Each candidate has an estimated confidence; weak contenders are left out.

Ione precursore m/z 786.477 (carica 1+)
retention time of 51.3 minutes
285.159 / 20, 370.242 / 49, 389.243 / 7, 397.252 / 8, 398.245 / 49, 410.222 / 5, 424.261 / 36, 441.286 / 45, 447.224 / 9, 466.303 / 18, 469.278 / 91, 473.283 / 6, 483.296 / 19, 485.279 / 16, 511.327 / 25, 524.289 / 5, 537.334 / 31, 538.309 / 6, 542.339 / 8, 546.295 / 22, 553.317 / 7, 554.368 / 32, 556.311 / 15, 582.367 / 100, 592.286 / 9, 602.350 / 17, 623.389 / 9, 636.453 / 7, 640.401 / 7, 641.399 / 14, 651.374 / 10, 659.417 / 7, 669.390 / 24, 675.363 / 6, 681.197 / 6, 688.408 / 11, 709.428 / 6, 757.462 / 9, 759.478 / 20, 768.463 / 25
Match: ALGGVALSV
Confidence: very high
Could also be: none close
Modified residues: none | Theoretical neutral mass: 785.4647 Da | Share of listed intensity explained: 59% | Source protein: Peptidyl-prolyl cis-trans isomerase FKBP8 (FKBP8, Q14318) | Taxon: Homo sapiens | Precursor neutral mass: 785.470 Da | Order taken from the database: A1-L2, G3-V5
Peaks accounted for: int. GGVA = 285.159, a5 = 370.242, y4 = 389.243, b5 = 398.245, a6 = 441.286, b6 = 469.278, a7 = 554.368, b7 = 582.367, y7 = 602.350, a8 = 641.399, b8-H2O = 651.374, b8 = 669.390, parent-H2O = 768.463

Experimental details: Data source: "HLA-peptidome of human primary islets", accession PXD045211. In terms of species, the sample is from Homo sapiens. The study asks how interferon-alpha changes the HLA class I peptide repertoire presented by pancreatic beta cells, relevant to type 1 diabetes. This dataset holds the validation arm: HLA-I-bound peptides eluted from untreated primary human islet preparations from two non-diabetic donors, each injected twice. Experimental condition: material: pancreatic islets; clinical group: non-diabetic donor; treatment: none (untreated); extract: HLA class I-bound peptides (W6/32 immunoprecipitation). Take into account that no protease digestion was applied to these peptides. MS instrument: timsTOF SCP.